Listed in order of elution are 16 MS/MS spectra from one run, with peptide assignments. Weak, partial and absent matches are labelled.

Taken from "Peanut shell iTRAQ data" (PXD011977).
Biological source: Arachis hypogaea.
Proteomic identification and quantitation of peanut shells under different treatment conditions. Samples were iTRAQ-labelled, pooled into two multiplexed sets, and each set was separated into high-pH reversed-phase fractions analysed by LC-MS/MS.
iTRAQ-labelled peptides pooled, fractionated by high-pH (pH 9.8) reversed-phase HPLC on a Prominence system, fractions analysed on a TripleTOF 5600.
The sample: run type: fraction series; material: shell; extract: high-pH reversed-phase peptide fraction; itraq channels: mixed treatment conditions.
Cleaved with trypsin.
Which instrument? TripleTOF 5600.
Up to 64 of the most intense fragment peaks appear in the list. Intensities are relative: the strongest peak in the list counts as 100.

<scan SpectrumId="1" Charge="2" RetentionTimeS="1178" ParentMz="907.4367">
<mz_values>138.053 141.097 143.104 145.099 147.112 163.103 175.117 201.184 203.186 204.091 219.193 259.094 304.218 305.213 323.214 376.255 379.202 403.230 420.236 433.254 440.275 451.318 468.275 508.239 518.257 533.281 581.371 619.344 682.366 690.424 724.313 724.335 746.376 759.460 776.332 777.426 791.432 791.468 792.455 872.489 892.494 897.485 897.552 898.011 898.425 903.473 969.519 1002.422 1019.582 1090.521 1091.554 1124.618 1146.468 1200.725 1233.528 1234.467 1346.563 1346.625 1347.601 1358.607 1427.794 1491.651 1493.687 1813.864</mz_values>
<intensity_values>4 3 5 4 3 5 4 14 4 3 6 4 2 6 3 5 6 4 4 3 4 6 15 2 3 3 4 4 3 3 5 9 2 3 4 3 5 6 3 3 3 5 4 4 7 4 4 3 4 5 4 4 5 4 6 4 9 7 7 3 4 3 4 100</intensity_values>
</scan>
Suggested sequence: [iTRAQ8plex]-YISGSYDSEEGFR, 99%
Explained intensity: 20%
Precursor neutral mass: 1812.859 Da
Peak identities: y1 175.117 | intact tag 305.213 | y3 379.202 | a1 440.275 | b1 468.275 | b2 581.371 | y6 724.335 | precursor-H2O²⁺ 898.425 | y8 1002.422 | b7 1090.521 | y10 1146.468 | y12 1346.563

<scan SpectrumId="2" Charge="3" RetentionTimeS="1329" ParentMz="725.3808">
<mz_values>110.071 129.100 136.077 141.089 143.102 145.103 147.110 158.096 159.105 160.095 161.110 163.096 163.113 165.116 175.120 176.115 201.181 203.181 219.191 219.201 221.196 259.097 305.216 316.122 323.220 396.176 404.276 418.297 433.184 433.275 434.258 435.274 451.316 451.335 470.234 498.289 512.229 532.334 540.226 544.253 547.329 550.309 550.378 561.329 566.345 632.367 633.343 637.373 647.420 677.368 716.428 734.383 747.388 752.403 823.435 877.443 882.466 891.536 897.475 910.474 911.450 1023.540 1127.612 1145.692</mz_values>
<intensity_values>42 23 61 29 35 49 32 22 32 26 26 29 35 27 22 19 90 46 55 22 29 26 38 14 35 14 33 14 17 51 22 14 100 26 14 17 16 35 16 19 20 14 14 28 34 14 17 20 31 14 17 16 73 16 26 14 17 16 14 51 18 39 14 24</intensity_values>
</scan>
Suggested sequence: [iTRAQ8plex]-QQADYIISQADADK[iTRAQ8plex], 98%
Explained intensity: 29%
Precursor neutral mass: 2173.121 Da
Peak identities: Y immonium 136.077 | b1 433.275 | y1 451.316 | b2 561.329 | y2 566.345 | b3 632.367 | y3 637.373 | b4 747.388 | y4 752.403 | y5 823.435 | a5 882.466 | b5 910.474 | b6 1023.540

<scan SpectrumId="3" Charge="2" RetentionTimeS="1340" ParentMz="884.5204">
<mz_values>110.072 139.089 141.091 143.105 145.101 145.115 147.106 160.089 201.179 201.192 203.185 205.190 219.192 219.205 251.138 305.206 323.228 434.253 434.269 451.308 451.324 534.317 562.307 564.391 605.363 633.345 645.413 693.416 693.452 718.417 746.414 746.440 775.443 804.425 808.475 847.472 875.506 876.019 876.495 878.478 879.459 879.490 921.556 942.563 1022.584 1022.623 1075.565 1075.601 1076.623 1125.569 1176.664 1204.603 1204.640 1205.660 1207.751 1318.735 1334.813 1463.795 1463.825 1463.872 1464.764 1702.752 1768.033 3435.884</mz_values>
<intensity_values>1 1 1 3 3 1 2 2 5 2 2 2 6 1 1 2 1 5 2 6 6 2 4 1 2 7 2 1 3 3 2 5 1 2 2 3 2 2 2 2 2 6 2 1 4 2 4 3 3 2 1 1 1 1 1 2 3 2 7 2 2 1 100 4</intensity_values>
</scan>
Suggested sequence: [iTRAQ8plex]-EQAITLDEIK[iTRAQ8plex], 99%
Explained intensity: 59%
Organism: Arachis hypogaea
Precursor neutral mass: 1767.026 Da
Peak identities: b1 434.253 | y1 451.324 | a2 534.317 | b2 562.307 | y2 564.391 | a3 605.363 | b3 633.345 | y3 693.452 | b4 746.440 | y4 808.475 | b5 847.472 | precursor-H2O²⁺ 875.506 | precursor-NH3²⁺ 876.019 | y5 921.556 | b6-H2O 942.563 | y6 1022.584 | b7 1075.601 | b8 1204.640 | precursor 1768.033

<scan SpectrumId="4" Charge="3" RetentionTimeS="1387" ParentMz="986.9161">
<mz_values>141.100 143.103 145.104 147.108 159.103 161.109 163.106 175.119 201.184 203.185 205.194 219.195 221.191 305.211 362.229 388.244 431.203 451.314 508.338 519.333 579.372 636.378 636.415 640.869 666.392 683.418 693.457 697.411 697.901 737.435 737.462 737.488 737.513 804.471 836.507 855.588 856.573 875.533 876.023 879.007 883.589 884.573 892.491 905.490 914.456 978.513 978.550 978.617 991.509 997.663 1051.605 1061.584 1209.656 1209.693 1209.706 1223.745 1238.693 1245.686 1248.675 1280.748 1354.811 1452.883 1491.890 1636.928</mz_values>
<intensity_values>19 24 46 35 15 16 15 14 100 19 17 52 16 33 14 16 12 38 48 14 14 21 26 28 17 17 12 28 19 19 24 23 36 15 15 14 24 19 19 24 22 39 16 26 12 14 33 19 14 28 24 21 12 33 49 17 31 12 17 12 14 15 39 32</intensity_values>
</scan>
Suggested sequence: [iTRAQ8plex]-GSGGK[iTRAQ8plex]VDALVSGIGTGGTVTGAGK[iTRAQ8plex], 99%
Explained intensity: 26%
Precursor neutral mass: 2957.726 Da
Peak identities: intact tag 305.211 | b1 362.229 | y1 451.314 | y2 508.338 | y3 579.372 | b8²⁺ 640.869 | b9²⁺ 697.411 | y5 737.435 | y6 836.507 | b13²⁺ 875.533 | y9 1051.605 | y11 1209.656 | b7 1209.706 | b23-H2O²⁺ 1245.686 | b8 1280.748 | b12 1636.928

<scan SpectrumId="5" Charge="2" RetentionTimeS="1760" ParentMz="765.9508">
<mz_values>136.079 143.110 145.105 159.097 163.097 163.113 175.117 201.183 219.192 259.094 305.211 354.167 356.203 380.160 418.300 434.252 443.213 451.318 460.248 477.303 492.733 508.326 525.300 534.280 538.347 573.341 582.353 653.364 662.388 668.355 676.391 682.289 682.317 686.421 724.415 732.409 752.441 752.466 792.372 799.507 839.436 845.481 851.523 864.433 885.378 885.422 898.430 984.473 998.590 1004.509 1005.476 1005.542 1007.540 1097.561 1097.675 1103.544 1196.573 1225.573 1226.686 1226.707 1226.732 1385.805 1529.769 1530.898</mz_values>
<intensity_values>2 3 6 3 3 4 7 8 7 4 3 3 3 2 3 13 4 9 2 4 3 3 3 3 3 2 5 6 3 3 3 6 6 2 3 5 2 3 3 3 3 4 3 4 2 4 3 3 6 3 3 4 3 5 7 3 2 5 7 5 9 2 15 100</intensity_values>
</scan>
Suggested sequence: [iTRAQ8plex]-EVQALILSPTR, 90%
Explained intensity: 42%
Precursor neutral mass: 1529.887 Da
Peak identities: y1 175.117 | intact tag 305.211 | b1 434.252 | y4 460.248 | y5 573.341 | y6 686.421 | b4 732.409 | y7 799.507 | b5 845.481 | y9 998.590 | y10 1097.675 | precursor 1530.898

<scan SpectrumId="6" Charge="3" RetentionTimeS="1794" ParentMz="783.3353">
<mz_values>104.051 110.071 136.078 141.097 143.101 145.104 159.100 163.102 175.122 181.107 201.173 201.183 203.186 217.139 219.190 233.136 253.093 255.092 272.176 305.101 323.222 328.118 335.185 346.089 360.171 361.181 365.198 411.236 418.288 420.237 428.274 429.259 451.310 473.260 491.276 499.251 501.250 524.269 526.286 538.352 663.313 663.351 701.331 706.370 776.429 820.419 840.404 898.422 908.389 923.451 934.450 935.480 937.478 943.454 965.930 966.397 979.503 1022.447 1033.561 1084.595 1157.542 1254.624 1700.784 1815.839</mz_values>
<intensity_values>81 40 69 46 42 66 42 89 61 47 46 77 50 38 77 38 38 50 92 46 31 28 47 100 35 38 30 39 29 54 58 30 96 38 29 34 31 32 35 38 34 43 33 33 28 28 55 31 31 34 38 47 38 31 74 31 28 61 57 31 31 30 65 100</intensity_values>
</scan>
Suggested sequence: [Acetyl]-MMIDDDMEAGSLGPYHDRPR, 99%
Explained intensity: 35%
Precursor neutral mass: 2346.984 Da
Peak identities: M immonium 104.051 | H immonium 110.071 | Y immonium 136.078 | y1 175.122 | y2 272.176 | b2 305.101 | internal DDD 346.089 | y3 428.274 | y8²⁺ 499.251 | y4-NH3 526.286 | y12²⁺ 663.351 | y7-NH3 923.451 | y17²⁺ 965.930 | y8-H2O 979.503 | y18²⁺ 1022.447 | y11 1254.624 | y15 1700.784 | y16 1815.839

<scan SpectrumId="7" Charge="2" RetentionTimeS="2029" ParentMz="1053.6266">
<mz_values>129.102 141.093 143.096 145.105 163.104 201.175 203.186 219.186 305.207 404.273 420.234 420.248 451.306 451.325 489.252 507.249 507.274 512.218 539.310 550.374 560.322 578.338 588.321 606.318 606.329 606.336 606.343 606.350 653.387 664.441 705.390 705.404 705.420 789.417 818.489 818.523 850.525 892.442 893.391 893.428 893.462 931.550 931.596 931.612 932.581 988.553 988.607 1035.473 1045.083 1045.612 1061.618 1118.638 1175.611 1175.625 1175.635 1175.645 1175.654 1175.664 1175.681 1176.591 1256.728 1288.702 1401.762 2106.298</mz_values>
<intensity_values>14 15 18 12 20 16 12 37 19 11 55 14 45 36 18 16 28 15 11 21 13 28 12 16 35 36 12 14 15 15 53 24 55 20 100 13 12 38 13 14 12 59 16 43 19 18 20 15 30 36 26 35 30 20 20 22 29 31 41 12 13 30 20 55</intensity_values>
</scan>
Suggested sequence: [iTRAQ8plex]-DSVVLLGGPNWNVK[iTRAQ8plex], 99%
Explained intensity: 32%
Precursor neutral mass: 2105.239 Da
Peak identities: b1 420.234 | y1 451.325 | b2-H2O 489.252 | b2 507.274 | a3 578.338 | y8²⁺ 588.321 | b3 606.343 | y3 664.441 | b4 705.404 | b5 818.489 | y4 850.525 | b7 988.607 | precursor-NH3²⁺ 1045.083 | b8 1045.612 | y6 1061.618 | y7 1118.638 | y8 1175.645 | b10 1256.728

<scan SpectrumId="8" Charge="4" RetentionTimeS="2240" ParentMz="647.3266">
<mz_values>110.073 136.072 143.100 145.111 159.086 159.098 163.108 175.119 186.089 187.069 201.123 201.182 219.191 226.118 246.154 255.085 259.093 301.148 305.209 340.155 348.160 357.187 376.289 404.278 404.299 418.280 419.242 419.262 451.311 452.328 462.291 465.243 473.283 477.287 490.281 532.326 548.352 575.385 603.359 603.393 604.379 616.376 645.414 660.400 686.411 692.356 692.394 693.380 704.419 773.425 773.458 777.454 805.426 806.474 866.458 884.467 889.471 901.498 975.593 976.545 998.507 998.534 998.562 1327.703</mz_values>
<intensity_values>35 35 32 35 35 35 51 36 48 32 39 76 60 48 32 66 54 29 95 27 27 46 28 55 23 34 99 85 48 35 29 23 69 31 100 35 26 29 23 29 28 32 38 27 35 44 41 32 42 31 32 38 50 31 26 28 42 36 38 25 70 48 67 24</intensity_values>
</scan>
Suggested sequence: [iTRAQ8plex]-NAITANWDDIGIPQNSVVQAR, 90%
Explained intensity: 22%
Precursor neutral mass: 2585.277 Da
Peak identities: y1 175.119 | y2 246.154 | internal NSV 301.148 | y3-NH3 357.187 | b1 419.262 | a2 462.291 | y4 473.283 | a3 575.385 | b4-H2O 686.411 | b4 704.419 | y7 773.425 | y8-NH3 884.467 | y8 901.498 | y9 998.534

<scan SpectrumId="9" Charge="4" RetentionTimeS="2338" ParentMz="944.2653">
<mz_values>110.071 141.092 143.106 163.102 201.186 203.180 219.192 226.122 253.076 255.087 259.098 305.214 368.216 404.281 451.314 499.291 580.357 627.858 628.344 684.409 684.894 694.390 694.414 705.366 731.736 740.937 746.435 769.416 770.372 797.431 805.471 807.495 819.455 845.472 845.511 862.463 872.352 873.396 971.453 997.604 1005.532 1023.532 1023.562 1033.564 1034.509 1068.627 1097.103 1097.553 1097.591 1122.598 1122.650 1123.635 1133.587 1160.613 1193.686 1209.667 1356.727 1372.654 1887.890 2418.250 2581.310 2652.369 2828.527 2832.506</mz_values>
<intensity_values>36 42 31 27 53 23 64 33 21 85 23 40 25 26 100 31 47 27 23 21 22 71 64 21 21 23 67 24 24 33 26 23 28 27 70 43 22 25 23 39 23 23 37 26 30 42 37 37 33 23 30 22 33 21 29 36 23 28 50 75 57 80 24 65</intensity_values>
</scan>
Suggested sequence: [iTRAQ8plex]-K[iTRAQ8plex]MEAWLIENHGFQPQYAVSELNEK[iTRAQ8plex], 99%
Explained intensity: 40%
Organism: Arachis hypogaea
Precursor neutral mass: 3773.032 Da
Peak identities: H immonium 110.071 | intact tag 305.214 | y1 451.314 | y2 580.357 | b5²⁺ 627.858 | b6²⁺ 684.409 | y3 694.414 | b13³⁺ 731.736 | b7²⁺ 740.937 | b8²⁺ 805.471 | y4 807.495 | b3 997.604 | y6-H2O 1005.532 | y6 1023.562 | b4 1068.627 | b13²⁺ 1097.103 | y7 1122.650 | y8 1193.686 | b15²⁺ 1209.667 | y9 1356.727 | b15 2418.250 | b16 2581.310 | b17 2652.369

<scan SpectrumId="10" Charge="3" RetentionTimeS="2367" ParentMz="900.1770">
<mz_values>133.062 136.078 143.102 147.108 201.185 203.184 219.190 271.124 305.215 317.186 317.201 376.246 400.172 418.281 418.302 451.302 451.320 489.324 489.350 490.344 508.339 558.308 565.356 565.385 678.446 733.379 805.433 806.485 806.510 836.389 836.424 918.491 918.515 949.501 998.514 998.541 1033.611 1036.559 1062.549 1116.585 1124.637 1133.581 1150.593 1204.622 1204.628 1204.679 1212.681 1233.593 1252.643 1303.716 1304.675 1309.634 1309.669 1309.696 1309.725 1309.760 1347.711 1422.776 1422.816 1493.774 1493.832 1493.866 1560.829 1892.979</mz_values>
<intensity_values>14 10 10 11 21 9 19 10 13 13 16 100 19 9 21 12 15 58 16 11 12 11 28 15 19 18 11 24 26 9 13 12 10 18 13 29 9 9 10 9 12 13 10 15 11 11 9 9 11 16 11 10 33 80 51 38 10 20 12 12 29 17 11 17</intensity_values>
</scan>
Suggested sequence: [iTRAQ8plex]-LTSDDISGGTITLSNIGAIGGK[iTRAQ8plex], 99%
Explained intensity: 19%
Organism: Arachis hypogaea
Precursor neutral mass: 2697.509 Da
Peak identities: intact tag 305.215 | b1 418.302 | y1 451.320 | y2 508.339 | y3 565.356 | y4 678.446 | y6 806.510 | b5 836.424 | b6 949.501 | y8 1033.611 | b7 1036.559 | b9 1150.593 | b13-H2O 1560.829 | b16 1892.979

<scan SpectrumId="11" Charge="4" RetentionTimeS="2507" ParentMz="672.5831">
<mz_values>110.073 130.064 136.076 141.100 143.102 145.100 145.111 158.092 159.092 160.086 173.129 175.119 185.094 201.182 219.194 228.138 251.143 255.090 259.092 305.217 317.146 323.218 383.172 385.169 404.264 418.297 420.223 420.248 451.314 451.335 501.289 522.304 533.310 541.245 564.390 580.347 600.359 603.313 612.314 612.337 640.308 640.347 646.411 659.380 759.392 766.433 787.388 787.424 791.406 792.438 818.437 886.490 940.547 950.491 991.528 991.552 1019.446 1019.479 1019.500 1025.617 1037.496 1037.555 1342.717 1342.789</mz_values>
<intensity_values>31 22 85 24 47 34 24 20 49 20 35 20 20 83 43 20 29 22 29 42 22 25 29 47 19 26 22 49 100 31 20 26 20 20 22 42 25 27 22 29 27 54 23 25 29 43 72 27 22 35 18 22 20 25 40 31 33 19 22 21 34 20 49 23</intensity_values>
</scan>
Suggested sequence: [iTRAQ8plex]-DGYFYSISASTLSPQWEK[iTRAQ8plex], 90%
Explained intensity: 26%
Precursor neutral mass: 2686.303 Da
Peak identities: Y immonium 136.076 | W immonium 159.092 | b1 420.248 | y1 451.314 | a3 612.337 | a4 759.392 | y3 766.433 | b4 787.388 | y5 991.552 | b6-H2O 1019.479 | b6 1037.496

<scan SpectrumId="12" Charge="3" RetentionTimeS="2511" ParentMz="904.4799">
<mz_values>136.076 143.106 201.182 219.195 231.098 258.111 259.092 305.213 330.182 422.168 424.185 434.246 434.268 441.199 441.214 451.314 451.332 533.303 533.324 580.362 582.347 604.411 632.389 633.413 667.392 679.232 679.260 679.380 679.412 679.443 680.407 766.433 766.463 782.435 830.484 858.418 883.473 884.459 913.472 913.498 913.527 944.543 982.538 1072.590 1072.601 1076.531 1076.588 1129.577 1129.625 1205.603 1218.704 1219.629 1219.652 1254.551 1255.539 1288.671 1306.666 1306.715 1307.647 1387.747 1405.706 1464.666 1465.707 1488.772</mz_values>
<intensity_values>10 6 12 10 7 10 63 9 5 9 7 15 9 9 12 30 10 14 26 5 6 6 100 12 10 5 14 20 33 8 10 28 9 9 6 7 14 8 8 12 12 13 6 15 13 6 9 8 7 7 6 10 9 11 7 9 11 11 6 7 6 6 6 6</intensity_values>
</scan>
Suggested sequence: [iTRAQ8plex]-EVVPTNQFSVTEYFSPMK[iTRAQ8plex], 99%
Explained intensity: 46%
Precursor neutral mass: 2710.418 Da
Peak identities: Y immonium 136.076 | internal TE 231.098 | intact tag 305.213 | y1 451.314 | b2 533.324 | y2 582.347 | b3 632.389 | y3 679.412 | y4 766.433 | b5 830.484 | y12²⁺ 884.459 | y5 913.498 | b6 944.543 | b7 1072.590 | y6 1076.588 | y7 1205.603 | b8 1219.652 | b9-H2O 1288.671 | y8 1306.666 | b9 1306.715 | b10-H2O 1387.747 | b11-H2O 1488.772

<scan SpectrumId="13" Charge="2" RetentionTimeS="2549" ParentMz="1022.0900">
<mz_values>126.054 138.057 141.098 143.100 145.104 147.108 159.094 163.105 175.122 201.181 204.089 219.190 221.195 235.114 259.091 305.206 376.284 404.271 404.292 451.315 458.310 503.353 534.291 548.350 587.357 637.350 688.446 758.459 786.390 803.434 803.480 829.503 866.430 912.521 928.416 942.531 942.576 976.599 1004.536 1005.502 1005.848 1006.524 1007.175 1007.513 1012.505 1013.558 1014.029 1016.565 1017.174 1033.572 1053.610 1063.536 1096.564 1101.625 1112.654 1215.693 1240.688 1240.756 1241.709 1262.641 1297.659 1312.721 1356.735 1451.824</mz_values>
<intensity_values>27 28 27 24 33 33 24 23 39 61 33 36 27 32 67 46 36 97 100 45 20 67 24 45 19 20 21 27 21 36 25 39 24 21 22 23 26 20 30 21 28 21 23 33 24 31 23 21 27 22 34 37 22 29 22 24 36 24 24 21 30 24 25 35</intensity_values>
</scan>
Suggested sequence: [iTRAQ8plex]-VVGQDQAVNAVAEAVLR, 90%
Explained intensity: 18%
Precursor neutral mass: 2042.165 Da
Peak identities: y1 175.122 | a1 376.284 | y4 458.310 | b2 503.353 | y5 587.357 | b4 688.446 | y9 942.531 | precursor-NH3²⁺ 1013.558 | b8 1101.625 | y11 1112.654 | b9 1215.693 | y12 1240.688

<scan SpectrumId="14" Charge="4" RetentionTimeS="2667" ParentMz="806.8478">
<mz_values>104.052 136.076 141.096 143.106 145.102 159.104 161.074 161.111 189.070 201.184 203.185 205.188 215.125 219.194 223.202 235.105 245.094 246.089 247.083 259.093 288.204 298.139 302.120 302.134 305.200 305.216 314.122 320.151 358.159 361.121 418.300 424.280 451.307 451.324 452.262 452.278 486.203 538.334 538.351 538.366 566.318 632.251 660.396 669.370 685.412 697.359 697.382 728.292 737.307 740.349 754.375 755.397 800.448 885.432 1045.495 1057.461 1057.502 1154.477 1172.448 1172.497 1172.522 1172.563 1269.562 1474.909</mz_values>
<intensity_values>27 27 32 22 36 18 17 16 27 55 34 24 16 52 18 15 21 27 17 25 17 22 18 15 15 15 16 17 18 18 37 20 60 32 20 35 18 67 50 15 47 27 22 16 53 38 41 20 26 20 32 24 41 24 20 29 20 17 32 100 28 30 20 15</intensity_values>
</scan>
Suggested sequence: [iTRAQ8plex]-FGGMGMGDDPM[Oxidation]GAMGAMGGMGGMDFSK[iTRAQ8plex], 55% or [iTRAQ8plex]-FGGMGMGDDPMGAMGAMGGM[Oxidation]GGMDFSK[iTRAQ8plex], 10% or [iTRAQ8plex]-FGGMGMGDDPMGAMGAM[Oxidation]GGMGGMDFSK[iTRAQ8plex], 10% or [iTRAQ8plex]-FGGMGMGDDPMGAM[Oxidation]GAMGGMGGMDFSK[iTRAQ8plex], 5%
Precursor neutral mass: 3223.362 Da
Peak identities under the best match: M immonium 104.052 | internal GGM 246.089 | a1 424.280 | y1 451.324 | b1 452.278 | a3 538.334 | y2 538.351 | b3 566.318 | a4 669.370 | y3 685.412 | b4 697.359 | b5 754.375 | y4 800.448 | b6 885.432 | b8 1057.461 | b9-H2O 1154.477 | b9 1172.497 | b10 1269.562

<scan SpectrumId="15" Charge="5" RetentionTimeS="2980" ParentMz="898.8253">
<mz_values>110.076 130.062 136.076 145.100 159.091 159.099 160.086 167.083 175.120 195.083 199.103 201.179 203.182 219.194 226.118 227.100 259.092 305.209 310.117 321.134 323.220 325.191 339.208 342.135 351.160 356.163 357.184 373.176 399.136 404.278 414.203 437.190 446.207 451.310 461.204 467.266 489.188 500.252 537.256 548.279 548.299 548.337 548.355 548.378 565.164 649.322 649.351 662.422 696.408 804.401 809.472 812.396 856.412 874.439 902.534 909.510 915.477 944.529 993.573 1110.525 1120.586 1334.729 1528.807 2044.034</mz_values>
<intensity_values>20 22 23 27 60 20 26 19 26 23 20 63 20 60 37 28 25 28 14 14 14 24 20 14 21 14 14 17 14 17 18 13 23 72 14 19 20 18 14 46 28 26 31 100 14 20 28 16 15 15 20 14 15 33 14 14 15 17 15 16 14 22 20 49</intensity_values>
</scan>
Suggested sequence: [iTRAQ8plex]-GADTPQVFTIHGLWTDYNDGTWPEC[Carbamidomethyl]C[Carbamidomethyl]NGPSFNPK[iTRAQ8plex], 90%
Explained intensity: 31%
Precursor neutral mass: 4489.090 Da
Peak identities: Y immonium 136.076 | W immonium 159.091 | internal PSFN 446.207 | y1 451.310 | b3 548.299 | y2 548.378 | b4 649.351 | y3 662.422 | y4 809.472 | y6 993.573 | b8 1120.586 | b10 1334.729 | b12 1528.807 | b16 2044.034

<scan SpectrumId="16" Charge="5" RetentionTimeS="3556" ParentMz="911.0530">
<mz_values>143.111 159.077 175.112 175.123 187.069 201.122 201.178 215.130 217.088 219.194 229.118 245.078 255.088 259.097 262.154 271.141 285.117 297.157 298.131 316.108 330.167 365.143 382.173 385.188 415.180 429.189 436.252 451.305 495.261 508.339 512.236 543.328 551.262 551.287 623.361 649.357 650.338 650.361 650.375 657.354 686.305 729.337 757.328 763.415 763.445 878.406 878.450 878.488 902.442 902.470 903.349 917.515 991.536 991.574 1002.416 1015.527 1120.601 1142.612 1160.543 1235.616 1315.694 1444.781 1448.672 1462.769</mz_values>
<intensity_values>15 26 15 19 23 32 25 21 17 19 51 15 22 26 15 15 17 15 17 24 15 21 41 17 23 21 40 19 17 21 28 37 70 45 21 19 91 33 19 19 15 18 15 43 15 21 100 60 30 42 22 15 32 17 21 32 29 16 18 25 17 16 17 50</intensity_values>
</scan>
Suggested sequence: [iTRAQ8plex]-MDVIDLEDETIDAEVLNSMAVTNEHFQTALGTSNPSALR, 90%
Explained intensity: 36%
Organism: Arachis hypogaea
Precursor neutral mass: 4550.229 Da
Peak identities: y4-NH3²⁺ 215.130 | internal TID 330.167 | internal DAEV 415.180 | b1 436.252 | y5 543.328 | b2 551.287 | y13-H2O²⁺ 649.357 | b3 650.338 | b4 763.445 | b5 878.450 | y9 902.470 | b6 991.536 | b7 1120.601 | b8 1235.616 | y13 1315.694 | y14-H2O 1444.781 | y14 1462.769